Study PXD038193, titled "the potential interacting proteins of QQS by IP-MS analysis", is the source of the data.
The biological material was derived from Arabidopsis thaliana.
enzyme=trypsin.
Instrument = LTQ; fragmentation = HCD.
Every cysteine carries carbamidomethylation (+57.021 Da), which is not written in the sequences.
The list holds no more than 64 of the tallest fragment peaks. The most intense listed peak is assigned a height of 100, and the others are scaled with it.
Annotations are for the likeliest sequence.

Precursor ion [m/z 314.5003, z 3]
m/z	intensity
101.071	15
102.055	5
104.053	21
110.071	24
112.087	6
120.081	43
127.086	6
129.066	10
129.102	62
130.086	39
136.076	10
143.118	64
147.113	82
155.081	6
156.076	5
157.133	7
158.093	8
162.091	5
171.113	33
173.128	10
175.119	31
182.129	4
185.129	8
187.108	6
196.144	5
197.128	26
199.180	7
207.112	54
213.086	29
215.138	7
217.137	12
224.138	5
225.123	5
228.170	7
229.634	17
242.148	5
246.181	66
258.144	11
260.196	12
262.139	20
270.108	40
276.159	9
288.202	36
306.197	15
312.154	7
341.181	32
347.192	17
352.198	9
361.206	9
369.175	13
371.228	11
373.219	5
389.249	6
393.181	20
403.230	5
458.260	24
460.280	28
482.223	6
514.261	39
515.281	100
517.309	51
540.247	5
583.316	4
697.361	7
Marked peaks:
104.053 → immonium M
110.071 → immonium H
129.102 → y1-H2O
130.086 → y1-NH3
147.113 → y1
217.137 → a2
260.196 → y2
583.316 → y5
697.361 → y6
Sequence: MINDAHIK
Chance of being right: 95%
Modified residues: none; Formula: C40H68N12O12S; Theoretical neutral mass: 940.4800 Da; Intensity explained: 20%; Backbone bonds with an ion: 4 of 7; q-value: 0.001; Residues whose order the peaks leave open: M1-I2, D4-H6